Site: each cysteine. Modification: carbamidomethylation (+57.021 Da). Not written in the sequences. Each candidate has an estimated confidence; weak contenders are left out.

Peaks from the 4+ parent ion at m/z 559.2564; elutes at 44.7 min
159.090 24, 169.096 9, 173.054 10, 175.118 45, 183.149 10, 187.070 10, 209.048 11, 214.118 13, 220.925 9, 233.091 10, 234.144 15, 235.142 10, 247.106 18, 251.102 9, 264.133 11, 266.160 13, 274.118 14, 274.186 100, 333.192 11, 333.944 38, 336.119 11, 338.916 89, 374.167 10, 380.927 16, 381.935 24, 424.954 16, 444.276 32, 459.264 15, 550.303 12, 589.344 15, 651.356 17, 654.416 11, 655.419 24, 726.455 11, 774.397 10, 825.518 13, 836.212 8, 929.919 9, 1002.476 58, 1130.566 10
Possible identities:
1. GGVYDGATDMHKPMSHEFVR (good)
Intensity explained: 31%; Bonds covered: 6 of 19; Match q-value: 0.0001; Protein's organism: Nitrospira moscoviensis
Annotation: y1 at 175.118, y2 at 274.186, y4 at 550.303, y8 at 1002.476, y9 at 1130.566, b3 at 214.118, internal YDG at 336.119

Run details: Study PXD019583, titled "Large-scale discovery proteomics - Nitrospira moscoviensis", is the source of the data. Organism of origin: Nitrospira moscoviensis. Recorded for this sample: run type: fraction series; strain: M-1; genome: NZ_CP011801.1; material: cells; medium: NOB mineral salts medium with nitrite; setting: membrane bioreactor, steady state; extract: soluble protein fraction, high pH reversed-phase fractionated; fraction: high pH fraction 4. Protease for the digest: trypsin. The instrument was Q Exactive.